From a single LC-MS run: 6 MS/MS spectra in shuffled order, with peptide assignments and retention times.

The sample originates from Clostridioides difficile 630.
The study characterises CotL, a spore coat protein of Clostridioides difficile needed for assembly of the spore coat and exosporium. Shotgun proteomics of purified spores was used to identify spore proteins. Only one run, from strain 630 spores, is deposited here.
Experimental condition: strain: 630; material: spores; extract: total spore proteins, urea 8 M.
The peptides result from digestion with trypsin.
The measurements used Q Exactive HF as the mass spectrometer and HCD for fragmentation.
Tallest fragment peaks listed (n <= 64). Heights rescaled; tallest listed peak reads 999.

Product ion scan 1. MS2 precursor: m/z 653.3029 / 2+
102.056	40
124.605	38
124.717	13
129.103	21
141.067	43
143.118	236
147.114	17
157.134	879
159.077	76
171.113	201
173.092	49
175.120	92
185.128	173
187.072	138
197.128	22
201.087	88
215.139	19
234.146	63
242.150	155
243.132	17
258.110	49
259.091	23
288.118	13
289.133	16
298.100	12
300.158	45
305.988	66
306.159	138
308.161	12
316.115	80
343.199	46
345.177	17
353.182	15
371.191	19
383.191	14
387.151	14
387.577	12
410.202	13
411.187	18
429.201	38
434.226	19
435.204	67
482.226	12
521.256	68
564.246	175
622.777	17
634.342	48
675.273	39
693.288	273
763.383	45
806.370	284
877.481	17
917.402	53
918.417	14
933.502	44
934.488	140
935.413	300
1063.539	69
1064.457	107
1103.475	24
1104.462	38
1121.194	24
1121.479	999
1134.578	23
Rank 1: AIGEELEEEMR 99%
Annotated peaks:
* 175.120 = y1
* 306.159 = y2
* 435.204 = y3
* 564.246 = y4
* 693.288 = y5
* 806.370 = y6
* 935.413 = y7
* 1064.457 = y8
* 1121.479 = y9
* 185.128 = b2
* 242.150 = b3
* 371.191 = b4
* 289.133 = y2-NH3
* 675.273 = y5-H2O
* 917.402 = y7-H2O
* 1103.475 = y9-H2O
* 1104.462 = y9-NH3
* 353.182 = b4-H2O
* 482.226 = b5-H2O
* 157.134 = a2
* 343.199 = a4
* 159.077 = internal-GE-CO
* 187.072 = internal-GE
* 215.139 = internal-EL-CO
* 243.132 = internal-EL
* 259.091 = internal-EE
* 300.158 = internal-IGE
* 316.115 = internal-GEE
* 429.201 = internal-IGEE
* 102.056 = imm(E)
Probably mixed in: GLAEGLEISAESK/2 at m/z 652.34, with y1 147.114, b2 171.113, y2 234.146, y4 434.226, y5 521.256, y6 634.342, y7 763.383
Recorded at 54.8 min

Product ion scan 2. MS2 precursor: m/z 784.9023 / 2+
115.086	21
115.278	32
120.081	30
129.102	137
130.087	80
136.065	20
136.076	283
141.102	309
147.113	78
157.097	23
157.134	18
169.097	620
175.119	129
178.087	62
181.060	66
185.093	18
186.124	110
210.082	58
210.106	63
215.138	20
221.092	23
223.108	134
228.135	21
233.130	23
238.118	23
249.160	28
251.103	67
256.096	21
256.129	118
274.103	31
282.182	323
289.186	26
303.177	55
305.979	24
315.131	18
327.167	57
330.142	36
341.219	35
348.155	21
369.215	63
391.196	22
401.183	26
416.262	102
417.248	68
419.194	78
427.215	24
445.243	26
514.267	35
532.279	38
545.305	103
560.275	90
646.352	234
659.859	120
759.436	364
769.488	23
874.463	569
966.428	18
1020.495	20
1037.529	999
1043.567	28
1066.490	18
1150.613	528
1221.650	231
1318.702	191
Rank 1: YSPALYDLTELQR 99%
Annotated peaks:
* 175.119 = y1
* 303.177 = y2
* 416.262 = y3
* 545.305 = y4
* 646.352 = y5
* 759.436 = y6
* 874.463 = y7
* 1037.529 = y8
* 1150.613 = y9
* 1221.650 = y10
* 1318.702 = y11
* 659.859 = y11++
* 251.103 = b2
* 348.155 = b3
* 419.194 = b4
* 532.279 = b5
* 1020.495 = y8-NH3
* 330.142 = b3-H2O
* 401.183 = b4-H2O
* 514.267 = b5-H2O
* 223.108 = a2
* 391.196 = a4
* 141.102 = internal-PA-CO
* 157.097 = internal-SP-CO
* 169.097 = internal-PA
* 185.093 = internal-SP
* 215.138 = internal-LT
* 238.118 = internal-SPA-H2O
* 256.129 = internal-SPA
* 282.182 = internal-PAL
* 369.215 = internal-SPAL
* 445.243 = internal-PALY
* 560.275 = internal-PALYD
* 136.076 = imm(Y)
Recorded at 78.0 min

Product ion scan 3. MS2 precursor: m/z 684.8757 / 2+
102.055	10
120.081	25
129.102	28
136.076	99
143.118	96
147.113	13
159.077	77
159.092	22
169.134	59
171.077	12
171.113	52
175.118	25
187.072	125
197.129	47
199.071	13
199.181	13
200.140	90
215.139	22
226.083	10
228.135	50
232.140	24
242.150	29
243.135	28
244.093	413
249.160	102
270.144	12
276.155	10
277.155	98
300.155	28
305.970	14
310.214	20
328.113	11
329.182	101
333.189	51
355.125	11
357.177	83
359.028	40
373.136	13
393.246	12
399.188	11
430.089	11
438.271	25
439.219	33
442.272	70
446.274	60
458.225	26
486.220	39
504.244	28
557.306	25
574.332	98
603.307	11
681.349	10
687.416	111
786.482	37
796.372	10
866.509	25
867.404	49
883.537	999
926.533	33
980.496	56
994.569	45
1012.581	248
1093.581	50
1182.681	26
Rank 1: DAGLEPVIQITGR 99%
Annotated peaks:
* 175.118 = y1
* 232.140 = y2
* 333.189 = y3
* 446.274 = y4
* 574.332 = y5
* 687.416 = y6
* 786.482 = y7
* 883.537 = y8
* 442.272 = y8++
* 1012.581 = y9
* 1182.681 = y11
* 187.072 = b2
* 244.093 = b3
* 357.177 = b4
* 486.220 = b5
* 557.306 = y5-NH3
* 866.509 = y8-NH3
* 994.569 = y9-H2O
* 226.083 = b3-H2O
* 159.077 = a2
* 329.182 = a4
* 458.225 = a5
* 143.118 = internal-GL-CO
* 169.134 = internal-PV-CO
* 171.113 = internal-GL
* 197.129 = internal-PV
* 215.139 = internal-IT
* 242.150 = internal-IQ
* 243.135 = internal-LE
* 300.155 = internal-GLE
* 310.214 = internal-PVI
* 438.271 = internal-PVIQ
* 102.055 = imm(E)
Probably mixed in: IYILADEIYEK/2 at m/z 685.37, with y1 147.113, y2 276.155, b2 277.155, y3 439.219, y5 681.349, y6 796.372, y8 980.496, y9 1093.581
Recorded at 74.7 min

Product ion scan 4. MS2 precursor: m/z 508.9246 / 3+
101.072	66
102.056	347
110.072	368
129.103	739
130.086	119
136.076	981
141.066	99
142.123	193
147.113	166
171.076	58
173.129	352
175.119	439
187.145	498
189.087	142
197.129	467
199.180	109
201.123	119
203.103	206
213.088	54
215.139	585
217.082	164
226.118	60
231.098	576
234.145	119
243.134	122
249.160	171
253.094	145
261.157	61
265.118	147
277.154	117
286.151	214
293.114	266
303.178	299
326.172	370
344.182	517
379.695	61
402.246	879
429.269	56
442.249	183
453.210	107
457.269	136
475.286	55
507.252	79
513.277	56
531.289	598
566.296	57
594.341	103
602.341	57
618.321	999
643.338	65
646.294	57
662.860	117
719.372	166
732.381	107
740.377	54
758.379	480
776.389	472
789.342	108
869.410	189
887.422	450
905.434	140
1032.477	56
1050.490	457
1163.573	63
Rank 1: ITEIYEGTSEVQR 99%
Annotated peaks:
* 175.119 = y1
* 303.178 = y2
* 402.246 = y3
* 531.289 = y4
* 618.321 = y5
* 719.372 = y6
* 776.389 = y7
* 905.434 = y8
* 215.139 = b2
* 344.182 = b3
* 457.269 = b4
* 286.151 = y2-NH3
* 513.277 = y4-H2O
* 758.379 = y7-H2O
* 379.695 = y7-H2O++
* 887.422 = y8-H2O
* 1050.490 = y9-H2O
* 1163.573 = y10-H2O
* 197.129 = b2-H2O
* 326.172 = b3-H2O
* 187.145 = a2
* 429.269 = a4
* 171.076 = internal-TS-H2O
* 189.087 = internal-TS
* 203.103 = internal-TE-CO
* 213.088 = internal-TE-H2O
* 217.082 = internal-SE
* 231.098 = internal-TE
* 243.134 = internal-EI
* 249.160 = internal-IY-CO
* 265.118 = internal-YE-CO
* 277.154 = internal-IY
* 293.114 = internal-YE
* 101.072 = imm(Q)
* 102.056 = imm(E)
* 136.076 = imm(Y)
Recorded at 42.0 min

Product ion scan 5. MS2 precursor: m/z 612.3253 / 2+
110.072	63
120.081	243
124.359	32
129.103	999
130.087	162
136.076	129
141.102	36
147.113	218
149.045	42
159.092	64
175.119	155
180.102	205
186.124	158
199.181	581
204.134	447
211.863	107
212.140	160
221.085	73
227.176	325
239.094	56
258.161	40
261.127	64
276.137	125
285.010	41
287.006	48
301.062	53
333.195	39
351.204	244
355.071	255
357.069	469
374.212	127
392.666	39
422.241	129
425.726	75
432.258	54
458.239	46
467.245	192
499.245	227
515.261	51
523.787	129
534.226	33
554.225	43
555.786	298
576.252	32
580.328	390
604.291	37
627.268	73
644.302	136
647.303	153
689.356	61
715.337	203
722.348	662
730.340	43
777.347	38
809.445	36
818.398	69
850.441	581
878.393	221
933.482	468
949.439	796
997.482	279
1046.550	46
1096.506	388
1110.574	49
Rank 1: ILM[Oxidation]KGNEAFGK 99%
Annotated peaks:
* 147.113 = y1
* 204.134 = y2
* 351.204 = y3
* 422.241 = y4
* 722.348 = y7
* 850.441 = y8
* 425.726 = y8++
* 997.482 = y9
* 499.245 = y9++
* 1110.574 = y10
* 555.786 = y10++
* 227.176 = b2
* 374.212 = b3
* 129.103 = y1-H2O
* 130.087 = y1-NH3
* 186.124 = y2-H2O
* 333.195 = y3-H2O
* 933.482 = y9-CH4SO
* 467.245 = y9-CH4SO++
* 523.787 = y10-CH4SO++
* 199.181 = a2
* 580.328 = precursor-CH4SO++
* 261.127 = internal-LM[Oxidation]
* 276.137 = internal-M[Oxidation]K
* 120.081 = imm(F)
Probably mixed in: KFAYAEGGPER/2 at m/z 612.80, with y1 175.119, y4 458.239, y5 515.261, y6 644.302, y7 715.337, y9 949.439, y10 1096.506
Recorded at 24.5 min

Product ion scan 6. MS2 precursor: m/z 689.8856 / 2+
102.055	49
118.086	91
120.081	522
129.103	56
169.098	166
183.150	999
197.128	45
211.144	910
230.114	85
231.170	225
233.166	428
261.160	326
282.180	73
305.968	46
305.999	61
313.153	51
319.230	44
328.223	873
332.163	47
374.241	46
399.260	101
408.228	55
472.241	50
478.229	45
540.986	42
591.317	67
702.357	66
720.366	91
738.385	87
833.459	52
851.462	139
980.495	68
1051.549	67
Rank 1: FLFTTQIEAPLV 99%
Annotated peaks:
* 118.086 = y1
* 231.170 = y2
* 328.223 = y3
* 399.260 = y4
* 261.160 = b2
* 408.228 = b3
* 738.385 = b6
* 851.462 = b7
* 1051.549 = b9
* 720.366 = b6-H2O
* 833.459 = b7-H2O
* 233.166 = a2
* 169.098 = internal-AP
* 183.150 = internal-PL-CO
* 211.144 = internal-PL
* 230.114 = internal-TQ
* 282.180 = internal-APL
* 472.241 = internal-TQIE
* 478.229 = internal-FTTQ
* 102.055 = imm(E)
* 120.081 = imm(F)
Recorded at 100.2 min